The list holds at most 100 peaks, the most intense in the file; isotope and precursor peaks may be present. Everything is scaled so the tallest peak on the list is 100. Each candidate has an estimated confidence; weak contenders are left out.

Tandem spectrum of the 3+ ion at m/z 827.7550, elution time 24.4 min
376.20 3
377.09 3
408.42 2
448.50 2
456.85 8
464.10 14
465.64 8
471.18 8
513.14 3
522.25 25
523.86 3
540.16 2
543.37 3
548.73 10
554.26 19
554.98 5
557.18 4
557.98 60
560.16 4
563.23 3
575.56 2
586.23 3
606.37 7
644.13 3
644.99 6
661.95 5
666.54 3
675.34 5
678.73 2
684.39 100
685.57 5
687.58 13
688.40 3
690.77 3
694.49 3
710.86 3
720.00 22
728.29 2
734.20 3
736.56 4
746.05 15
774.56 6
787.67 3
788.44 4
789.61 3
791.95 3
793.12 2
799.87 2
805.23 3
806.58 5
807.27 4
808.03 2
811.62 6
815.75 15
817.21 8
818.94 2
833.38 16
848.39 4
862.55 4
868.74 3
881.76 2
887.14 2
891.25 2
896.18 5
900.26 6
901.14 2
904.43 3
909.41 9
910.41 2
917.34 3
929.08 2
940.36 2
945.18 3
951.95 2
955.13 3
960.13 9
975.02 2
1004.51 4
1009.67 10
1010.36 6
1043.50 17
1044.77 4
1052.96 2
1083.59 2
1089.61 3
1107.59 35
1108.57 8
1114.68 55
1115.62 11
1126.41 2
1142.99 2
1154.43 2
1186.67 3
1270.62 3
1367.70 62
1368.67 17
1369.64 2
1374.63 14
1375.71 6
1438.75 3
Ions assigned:
464.10  y(4)
471.18  b(2)
522.25  b(8)++
554.26  y(10)++
557.98  b(9)++ or b(3)
563.23  y(5)
684.39  y(12)++
687.58  b(11)++
720.00  y(13)++
815.75  y(15)-H2O++
833.38  b(6)
909.41  y(8)
910.41  y(8) M+1
960.13  b(16)++
1009.67  b(17)++
1010.36  y(9)
1043.50  b(8)
1107.59  y(10)
1108.57  y(10) M+1
1114.68  b(9)
1115.62  b(9) M+1
1270.62  y(11)
1367.70  y(12)
1368.67  y(12) M+1
1374.63  b(11)
1375.71  b(11) M+1
Candidate sequences:
1. [TMT6plex]-QLSSTSPLAPYPTSQMVSSDR [very high, 99%]
Mods: a TMT 6/10/11-plex tag on the N-terminus
Share of listed intensity explained: 67%
Bond coverage: 10 of 20
Protein: CREB-regulated transcription coactivator 3 (CRTC3, Q6UUV7)
Protein positions: 408-428
Neutral mass: 2480.243 Da
Order taken from the database: Q1-L2, S3-S6, P7-L8, S14-M16, S18-R21

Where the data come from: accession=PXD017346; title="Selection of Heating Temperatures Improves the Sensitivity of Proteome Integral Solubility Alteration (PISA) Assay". Organism: Homo sapiens. Sample conditions: material: cell line lysate. Digested with trypsin. The instrument was Orbitrap Fusion, and the fragmentation method was CID. The fragment scans are low resolution (about ±0.5 m/z).